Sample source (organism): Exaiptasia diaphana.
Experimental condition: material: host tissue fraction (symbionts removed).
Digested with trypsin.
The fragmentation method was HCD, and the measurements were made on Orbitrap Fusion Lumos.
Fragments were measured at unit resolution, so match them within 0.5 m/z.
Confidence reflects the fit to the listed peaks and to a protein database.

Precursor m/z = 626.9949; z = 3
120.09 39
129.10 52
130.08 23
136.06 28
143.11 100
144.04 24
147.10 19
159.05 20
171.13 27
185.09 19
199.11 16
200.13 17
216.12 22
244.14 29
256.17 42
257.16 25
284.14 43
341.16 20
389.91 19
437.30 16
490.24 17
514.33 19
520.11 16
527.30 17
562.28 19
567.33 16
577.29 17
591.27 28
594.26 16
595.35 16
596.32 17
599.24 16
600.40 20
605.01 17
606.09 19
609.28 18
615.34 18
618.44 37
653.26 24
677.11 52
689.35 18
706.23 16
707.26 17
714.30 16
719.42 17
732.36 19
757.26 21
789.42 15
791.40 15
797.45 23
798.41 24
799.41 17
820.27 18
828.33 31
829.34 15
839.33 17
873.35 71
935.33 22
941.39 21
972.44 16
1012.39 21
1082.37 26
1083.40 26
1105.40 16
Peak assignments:
  147.10 y1
  594.26 y5
  757.26 y6
  828.33 y7
  941.39 y8
  1012.39 y9
  1083.40 y10
  677.11 y13(2+)
  798.41 y15(2+)
  171.13 b1
  284.14 b2
  527.30 b4
  562.28 b11(2+)
  129.10 y1-18
  143.11 a1
  256.17 a2
  596.32 a5
  136.06 imm(Y)
  829.34 y7 isotope
Best candidate: [+57.0215]-IINEPTAAAIAYGM[+15.9949]DKK [high]
Molecular formula: C82H135N21O27S; Error: +3.8 ppm; Bonds covered: 10 of 16; From protein: Uncharacterized protein (A0A913YB00); Protein's organism: Exaiptasia diaphana; Precursor neutral mass: 1877.963 Da; Order not shown by the fragments: N3-E4, P5-A7, G13-K16